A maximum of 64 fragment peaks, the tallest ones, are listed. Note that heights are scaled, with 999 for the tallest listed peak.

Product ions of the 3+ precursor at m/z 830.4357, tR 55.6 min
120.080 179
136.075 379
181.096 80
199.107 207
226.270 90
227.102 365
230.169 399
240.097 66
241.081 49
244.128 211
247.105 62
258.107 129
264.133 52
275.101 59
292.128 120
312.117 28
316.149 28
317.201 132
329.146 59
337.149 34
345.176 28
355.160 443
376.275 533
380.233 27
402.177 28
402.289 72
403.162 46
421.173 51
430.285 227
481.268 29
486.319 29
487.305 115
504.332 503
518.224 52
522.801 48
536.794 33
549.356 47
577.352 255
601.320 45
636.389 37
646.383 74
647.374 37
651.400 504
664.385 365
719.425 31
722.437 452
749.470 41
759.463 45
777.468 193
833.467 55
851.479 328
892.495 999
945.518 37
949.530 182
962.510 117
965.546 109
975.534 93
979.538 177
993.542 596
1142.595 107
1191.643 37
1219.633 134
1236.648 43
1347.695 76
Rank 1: [TMT6plex]-SIFSLDTPEQYQEAFQK[TMT6plex]
Probability correct: 99%
Competing matches: -
Molecular formula: C108[13C]8H175N23[15N]2O35
Precursor mass error: -1.6 ppm
Share of listed intensity explained: 89%
Bond coverage: 15 of 16
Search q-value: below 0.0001
Source protein: Gem-associated protein 5 (GEMIN5, Q8TEQ6)
Species: Homo sapiens
Order not shown by the fragments: P8-E9
Fragment matches:
imm F: 120.080
imm Y: 136.075
internal TP-H2O: 181.096
internal TP: 199.107
internal PE: 227.102
cleaved tag: 230.169
internal EQ-H2O: 240.097
internal EQ: 258.107
internal QY-CO: 264.133
internal QY: 292.128
internal SLD: 316.149
b1: 317.201
internal QEA: 329.146
internal PEQ-H2O: 337.149
internal PEQ: 355.160
y1: 376.275
a2: 402.289
internal EQY-H2O: 403.162
internal EQY: 421.173
b2: 430.285
y6-H2O++: 481.268
y2-H2O: 486.319
y2-NH3: 487.305
y2: 504.332
internal PEQY: 518.224
a3: 549.356
b3: 577.352
a4: 636.389
y3: 651.400
b4: 664.385
y4: 722.437
a5: 749.470
b5-H2O: 759.463
b5: 777.468
y5-H2O: 833.467
y5: 851.479
b6: 892.495
y6-NH3: 962.510
a7: 965.546
b7-H2O: 975.534
y6: 979.538
b7: 993.542
y7: 1142.595
a9: 1191.643
b9: 1219.633
b10: 1347.695

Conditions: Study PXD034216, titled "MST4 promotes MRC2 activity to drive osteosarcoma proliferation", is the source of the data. Organism: Homo sapiens. Protein digestion was performed with trypsin. The instrument was Orbitrap Fusion, and the fragmentation method was HCD.